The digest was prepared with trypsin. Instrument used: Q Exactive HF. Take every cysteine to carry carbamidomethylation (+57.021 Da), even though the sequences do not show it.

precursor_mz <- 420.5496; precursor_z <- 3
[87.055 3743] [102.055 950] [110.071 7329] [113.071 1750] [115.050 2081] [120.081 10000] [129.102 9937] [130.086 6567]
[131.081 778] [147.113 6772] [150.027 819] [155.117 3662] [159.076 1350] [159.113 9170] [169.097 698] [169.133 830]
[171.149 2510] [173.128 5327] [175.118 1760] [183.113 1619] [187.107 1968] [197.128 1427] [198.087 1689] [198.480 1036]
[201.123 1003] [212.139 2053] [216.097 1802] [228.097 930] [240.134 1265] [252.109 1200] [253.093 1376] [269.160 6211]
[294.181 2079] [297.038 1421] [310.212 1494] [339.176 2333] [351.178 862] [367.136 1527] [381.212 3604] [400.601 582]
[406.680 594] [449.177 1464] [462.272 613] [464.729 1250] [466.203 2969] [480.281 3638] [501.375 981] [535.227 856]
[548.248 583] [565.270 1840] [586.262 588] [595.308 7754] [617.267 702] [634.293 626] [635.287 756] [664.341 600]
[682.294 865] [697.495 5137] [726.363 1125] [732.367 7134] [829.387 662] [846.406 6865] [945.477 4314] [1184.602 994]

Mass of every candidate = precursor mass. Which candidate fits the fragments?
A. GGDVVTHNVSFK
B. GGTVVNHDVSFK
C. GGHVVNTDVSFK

B

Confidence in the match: 0.99
Annotation: 147.113 [y1 +K], 294.181 [y2 +F], 381.212 [y3 +S], 480.281 [y4 +V], 595.308 [y5 +D], 732.367 [y6 +H], 846.406 [y7 +N], 945.477 [y8 +V], 115.050 [b2 +GG], 216.097 [b3 +T], 129.102 [y1-H2O], 130.086 [y1-NH3], 462.272 [y4-H2O], 829.387 [y7-NH3], 464.729 [y8-NH3++], 1184.602 [y11-H2O], 198.087 [b3-H2O], 87.055 [a2], 131.081 [int(GT-CO)], 159.076 [int(GT)], 159.113 [int(VS-CO)], 169.097 [int(VS-H2O)], 173.128 [int(TV-CO)], 183.113 [int(TV-H2O)], 187.107 [int(VS)], 201.123 [int(TV)], 252.109 [int(NH)], 253.093 [int(HD)], 351.178 [int(VNH)], 367.136 [int(NHD)], 466.203 [int(VNHD)], 110.071 [imm H], 120.081 [imm F]